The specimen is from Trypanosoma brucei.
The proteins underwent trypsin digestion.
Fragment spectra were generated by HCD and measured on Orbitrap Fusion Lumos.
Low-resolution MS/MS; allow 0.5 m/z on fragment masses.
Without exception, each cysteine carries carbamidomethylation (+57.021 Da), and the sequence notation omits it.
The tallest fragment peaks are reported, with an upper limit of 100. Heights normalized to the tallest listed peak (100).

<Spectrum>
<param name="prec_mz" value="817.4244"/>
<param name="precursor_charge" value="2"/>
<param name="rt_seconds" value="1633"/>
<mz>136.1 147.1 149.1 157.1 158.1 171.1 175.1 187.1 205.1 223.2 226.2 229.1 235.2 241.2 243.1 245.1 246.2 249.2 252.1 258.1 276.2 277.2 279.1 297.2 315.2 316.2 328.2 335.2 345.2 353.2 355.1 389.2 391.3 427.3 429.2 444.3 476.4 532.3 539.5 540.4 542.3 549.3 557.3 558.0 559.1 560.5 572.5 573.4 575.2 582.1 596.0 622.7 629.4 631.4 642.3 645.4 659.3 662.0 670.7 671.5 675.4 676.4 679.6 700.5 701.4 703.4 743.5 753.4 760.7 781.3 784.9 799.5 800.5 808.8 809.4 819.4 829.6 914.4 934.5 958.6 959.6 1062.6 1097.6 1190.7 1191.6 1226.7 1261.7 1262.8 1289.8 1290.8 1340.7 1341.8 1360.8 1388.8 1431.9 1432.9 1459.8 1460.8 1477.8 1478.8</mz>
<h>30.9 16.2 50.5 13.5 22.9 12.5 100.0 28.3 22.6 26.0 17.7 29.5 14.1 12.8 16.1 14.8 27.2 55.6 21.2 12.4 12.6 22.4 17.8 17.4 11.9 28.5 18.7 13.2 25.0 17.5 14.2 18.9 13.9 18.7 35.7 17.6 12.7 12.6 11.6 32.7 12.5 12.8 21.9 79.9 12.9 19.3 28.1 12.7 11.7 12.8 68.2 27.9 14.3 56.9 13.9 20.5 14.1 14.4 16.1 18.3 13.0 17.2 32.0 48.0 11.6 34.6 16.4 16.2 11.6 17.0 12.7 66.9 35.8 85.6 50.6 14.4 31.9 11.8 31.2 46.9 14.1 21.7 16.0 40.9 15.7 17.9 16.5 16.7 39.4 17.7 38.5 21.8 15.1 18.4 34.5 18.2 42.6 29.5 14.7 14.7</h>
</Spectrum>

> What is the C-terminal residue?
Arginine, R.

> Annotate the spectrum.
136.1 immonium Y | 175.1 y1 | 246.2 y2 | 249.2 a2 | 277.2 b2 | 345.2 y3 | 391.3 b3 | 444.3 y4 | 558.0 y9++ | 572.5 y5 | 573.4 y5 M+1 | 596.0 b9++ | 676.4 b5 | 679.6 y11++ | 700.5 y6 | 701.4 y6 M+1 | 808.8 p-H2O++ | 829.6 y7 | 934.5 b7 | 958.6 y8 | 959.6 y8 M+1 | 1062.6 b8 | 1190.7 b9 | 1191.6 b9 M+1 | 1226.7 y10-NH3 | 1289.8 b10 | 1290.8 b10 M+1 | 1360.8 a11 | 1388.8 b11 | 1459.8 b12 | 1460.8 b12 M+1

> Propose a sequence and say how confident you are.
- LYNEREEQQVVAR 0.99

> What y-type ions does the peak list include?
y1, y2, y3, y4, y5, y6, y7, y8, y9 and y11.

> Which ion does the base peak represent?
It is y1 at m/z 175.1: the last residue (R), charge 1+.

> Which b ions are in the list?
b2, b3, b5, b7, b8, b9, b10, b11 and b12.

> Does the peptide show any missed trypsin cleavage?
Count: 1. Location: after R5.